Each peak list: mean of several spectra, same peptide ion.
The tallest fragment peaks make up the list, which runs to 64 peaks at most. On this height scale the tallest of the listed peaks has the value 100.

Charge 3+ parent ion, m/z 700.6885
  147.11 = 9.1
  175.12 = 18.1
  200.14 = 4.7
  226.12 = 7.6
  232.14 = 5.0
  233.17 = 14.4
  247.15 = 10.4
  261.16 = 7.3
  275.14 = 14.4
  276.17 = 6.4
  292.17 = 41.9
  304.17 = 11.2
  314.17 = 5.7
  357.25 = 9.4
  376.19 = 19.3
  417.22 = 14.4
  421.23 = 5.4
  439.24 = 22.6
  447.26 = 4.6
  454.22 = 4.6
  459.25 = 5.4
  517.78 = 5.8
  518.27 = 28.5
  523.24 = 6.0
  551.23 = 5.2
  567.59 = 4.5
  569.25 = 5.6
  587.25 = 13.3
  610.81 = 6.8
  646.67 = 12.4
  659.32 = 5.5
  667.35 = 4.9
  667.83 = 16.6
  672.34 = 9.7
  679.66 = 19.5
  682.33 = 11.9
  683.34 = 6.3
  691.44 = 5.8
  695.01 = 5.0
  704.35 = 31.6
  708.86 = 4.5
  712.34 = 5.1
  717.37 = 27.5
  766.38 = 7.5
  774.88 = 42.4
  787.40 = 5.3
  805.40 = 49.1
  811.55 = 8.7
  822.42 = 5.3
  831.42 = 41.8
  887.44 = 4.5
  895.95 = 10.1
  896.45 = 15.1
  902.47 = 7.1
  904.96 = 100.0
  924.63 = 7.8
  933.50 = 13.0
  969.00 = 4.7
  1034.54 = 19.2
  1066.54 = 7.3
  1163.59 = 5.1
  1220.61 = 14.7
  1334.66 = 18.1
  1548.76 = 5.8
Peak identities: 175.12 = y1, 232.14 = y2, 233.17 = int(FI-CO), 261.16 = int(FI), 275.14 = b2-NH3, 276.17 = int(KF), 292.17 = b2, 376.19 = int(FID), 417.22 = y4, 421.23 = b3-H2O, 439.24 = b3, 517.78 = y9++, 518.27 = y5, 610.81 = y11++, 659.32 = y12-NH3++, 667.35 = b5, 667.83 = y12++, 704.35 = y6, 708.86 = y13-NH3++, 717.37 = y13++, 774.88 = y14++, 805.40 = y7, 822.42 = y15-H2O++, 831.42 = y15++, 895.95 = y16-H2O++, 896.45 = y16-NH3++, 904.96 = y16++, 933.50 = y8, 969.00 = y17++, 1034.54 = y9, 1066.54 = b9, 1163.59 = y10, 1220.61 = y11, 1334.66 = y12, 1548.76 = y14
What it could be:
* YKFIDVNGETKTWTGQGR (99%)
Calculated mass: 2099.0436 Da
Bond coverage: 16 of 17

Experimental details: This sample is of Escherichia coli origin. The experiment used HCD for fragmentation.